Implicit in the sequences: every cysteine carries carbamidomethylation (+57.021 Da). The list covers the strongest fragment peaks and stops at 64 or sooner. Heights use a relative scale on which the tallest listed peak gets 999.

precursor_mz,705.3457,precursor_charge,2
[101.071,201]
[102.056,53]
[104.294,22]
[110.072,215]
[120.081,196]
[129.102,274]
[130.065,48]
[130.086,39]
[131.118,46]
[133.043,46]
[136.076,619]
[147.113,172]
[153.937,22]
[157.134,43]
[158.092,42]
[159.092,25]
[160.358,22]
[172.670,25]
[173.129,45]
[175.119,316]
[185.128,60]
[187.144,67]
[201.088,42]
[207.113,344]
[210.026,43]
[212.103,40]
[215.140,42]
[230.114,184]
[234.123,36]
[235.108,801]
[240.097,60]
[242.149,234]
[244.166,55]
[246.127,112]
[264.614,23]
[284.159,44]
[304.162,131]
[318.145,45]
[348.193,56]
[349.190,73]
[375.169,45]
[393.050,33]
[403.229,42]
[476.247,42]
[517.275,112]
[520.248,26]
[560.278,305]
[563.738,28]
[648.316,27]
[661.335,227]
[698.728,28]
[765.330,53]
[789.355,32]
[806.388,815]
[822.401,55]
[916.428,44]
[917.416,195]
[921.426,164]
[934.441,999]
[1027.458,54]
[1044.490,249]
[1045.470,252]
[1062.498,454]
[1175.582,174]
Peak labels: 175.119 -> y1 | 304.162 -> y2 | 403.229 -> y3 | 517.275 -> y4 | 648.316 -> y5 | 806.388 -> y7 | 934.441 -> y8 | 1062.498 -> y9 | 1175.582 -> y10 | 235.108 -> b2 | 348.193 -> b3 | 476.247 -> b4 | 158.092 -> y1-NH3 | 789.355 -> y7-NH3 | 916.428 -> y8-H2O | 917.416 -> y8-NH3 | 1044.490 -> y9-H2O | 1045.470 -> y9-NH3 | 207.113 -> a2 | 157.134 -> AL-CO internal | 185.128 -> AL internal | 212.103 -> QT-H2O internal | 230.114 -> QT internal | 242.149 -> LQ internal | 101.071 -> imm(Q) | 102.056 -> imm(E) | 136.076 -> imm(Y)
Proposed peptide: YALQQTGMNVER [0.99]
Mass error: -0.0 ppm; Share of listed intensity explained: 70%; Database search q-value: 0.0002; Source protein: Ubiquitin carboxyl-terminal hydrolase (Tb03.48K5.520, Q582Q1); Residues: 617-628; Observed mass: 1408.677 Da; Residues the ladder does not order: Y1-A2, T6-G7

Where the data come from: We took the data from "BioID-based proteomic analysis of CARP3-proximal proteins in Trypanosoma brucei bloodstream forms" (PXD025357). Material from Trypanosoma brucei was analysed. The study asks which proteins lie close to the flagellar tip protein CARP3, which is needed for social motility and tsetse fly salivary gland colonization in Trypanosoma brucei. The sample: material: cells; time: bloodstream form. Enzymatic digestion was performed using trypsin. The mass spectrometer was Q Exactive. Processing: isotope clusters collapsed and converted to charge 1; other peaks left as measured.